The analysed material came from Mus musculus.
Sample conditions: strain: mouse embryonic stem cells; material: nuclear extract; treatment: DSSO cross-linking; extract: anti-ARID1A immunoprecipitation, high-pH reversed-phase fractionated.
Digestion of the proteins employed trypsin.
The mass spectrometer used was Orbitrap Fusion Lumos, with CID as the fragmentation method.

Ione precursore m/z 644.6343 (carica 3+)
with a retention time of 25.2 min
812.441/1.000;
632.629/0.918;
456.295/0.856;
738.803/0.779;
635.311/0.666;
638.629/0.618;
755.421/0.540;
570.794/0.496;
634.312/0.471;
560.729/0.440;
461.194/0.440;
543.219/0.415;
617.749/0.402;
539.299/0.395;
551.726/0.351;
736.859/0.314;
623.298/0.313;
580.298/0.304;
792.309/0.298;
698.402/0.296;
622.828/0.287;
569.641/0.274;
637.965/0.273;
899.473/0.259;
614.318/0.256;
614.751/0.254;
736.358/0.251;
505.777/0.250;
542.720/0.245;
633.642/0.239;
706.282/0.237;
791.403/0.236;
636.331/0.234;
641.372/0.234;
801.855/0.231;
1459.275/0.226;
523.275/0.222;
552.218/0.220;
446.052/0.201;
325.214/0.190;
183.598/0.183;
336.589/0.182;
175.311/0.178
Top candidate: (fo)-SHHAPM(ox)SPGSSGGGGQPLAR, probability 0.25; alternatively S(fo)HHAPM(ox)SPGSSGGGGQPLAR, probability 0.05
Peak assignments (best match):
812.441/1.000 <y9>;
632.629/0.918 <unknown>;
456.295/0.856 <y4>;
738.803/0.779 <b16^2>;
635.311/0.666 <unknown>;
638.629/0.618 <precursor-18^3>;
755.421/0.540 <y8>;
570.794/0.496 <y13^2>;
634.312/0.471 <unknown>;
560.729/0.440 <b11^2>;
461.194/0.440 <b4>;
543.219/0.415 <unknown>;
617.749/0.402 <b13^2>;
539.299/0.395 <unknown>;
551.726/0.351 <b11-18^2>;
736.859/0.314 <y16^2 M+1>;
623.298/0.313 <precursor-64^3>;
580.298/0.304 <unknown>;
792.309/0.298 <b7>;
698.402/0.296 <y7>;
622.828/0.287 <unknown>;
569.641/0.274 <unknown>;
637.965/0.273 <unknown>;
899.473/0.259 <y10>;
614.318/0.256 <y14^2>;
614.751/0.254 <unknown>;
736.358/0.251 <y16^2>;
505.777/0.250 <unknown>;
542.720/0.245 <unknown>;
633.642/0.239 <unknown>;
706.282/0.237 <unknown>;
791.403/0.236 <unknown>;
636.331/0.234 <unknown>;
641.372/0.234 <y6>;
801.855/0.231 <unknown>;
1459.275/0.226 <unknown>;
523.275/0.222 <unknown>;
552.218/0.220 <unknown>;
446.052/0.201 <unknown>;
325.214/0.190 <unknown>;
183.598/0.183 <unknown>;
336.589/0.182 <unknown>;
175.311/0.178 <unknown>